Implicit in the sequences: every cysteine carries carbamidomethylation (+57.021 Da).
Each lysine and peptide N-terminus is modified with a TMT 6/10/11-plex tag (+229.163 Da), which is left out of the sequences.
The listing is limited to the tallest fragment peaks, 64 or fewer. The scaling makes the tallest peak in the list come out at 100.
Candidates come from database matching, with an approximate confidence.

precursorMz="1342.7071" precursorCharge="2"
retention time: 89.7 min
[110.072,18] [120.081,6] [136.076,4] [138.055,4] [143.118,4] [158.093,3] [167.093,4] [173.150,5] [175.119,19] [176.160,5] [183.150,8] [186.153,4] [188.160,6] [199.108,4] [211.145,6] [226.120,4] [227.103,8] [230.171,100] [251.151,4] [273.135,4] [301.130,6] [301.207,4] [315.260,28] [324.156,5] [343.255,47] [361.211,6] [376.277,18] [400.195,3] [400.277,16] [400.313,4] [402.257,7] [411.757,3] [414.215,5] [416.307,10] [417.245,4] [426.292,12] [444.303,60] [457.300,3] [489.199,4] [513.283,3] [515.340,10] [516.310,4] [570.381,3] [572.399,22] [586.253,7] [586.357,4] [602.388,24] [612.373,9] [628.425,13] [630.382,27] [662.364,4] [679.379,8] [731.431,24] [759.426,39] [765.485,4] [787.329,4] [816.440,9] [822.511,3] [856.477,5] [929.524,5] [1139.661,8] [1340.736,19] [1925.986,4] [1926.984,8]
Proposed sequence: LTWEPPEFDGGSPILHYVLER
Estimated confidence: 99%
Formula: C123[13C]4H187N28[15N]O35
Theoretical neutral mass: 2683.3849 Da
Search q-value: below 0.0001
Order not fixed by the main ion series: P6-D9, G10-S12, P13-I14, L19-E20
Assigned peaks:
230.171	whole tag
444.303	b(2)
343.255	b(1)
759.426	b(4)
315.260	a(1)
630.382	b(3)
731.431	a(4)
602.388	a(3)
175.119	y(1)
1340.736	y(12)
110.072	H immonium
426.292	b(2)-H2O
416.307	a(2)
612.373	b(3)-H2O
816.440	y(6)
1139.661	y(9)
227.103	internal-EP
183.150	internal-PI-CO
1926.984	y(17) 13C
679.379	y(5)
586.253	internal-PPEFD
120.081	F immonium
211.145	internal-PI
301.130	internal-HY
929.524	y(7)
324.156	internal-EPP
414.215	internal-LHY
856.477	b(5)
136.076	Y immonium
199.108	internal-EP-CO
251.151	internal-LH
1925.986	y(17)
516.310	y(4)
273.135	internal-HY-CO
489.199	internal-PEFD
417.245	y(3)
513.283	internal-LHYV
158.093	y(1)-NH3

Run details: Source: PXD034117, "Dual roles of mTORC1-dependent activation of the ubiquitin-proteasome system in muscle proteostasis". Origin (species): Mus musculus. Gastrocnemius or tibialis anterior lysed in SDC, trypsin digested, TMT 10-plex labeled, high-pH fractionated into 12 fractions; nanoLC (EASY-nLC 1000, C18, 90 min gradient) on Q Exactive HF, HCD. Experimental condition: material: skeletal muscle. Protein cleavage by trypsin. Source instrument: Q Exactive HF.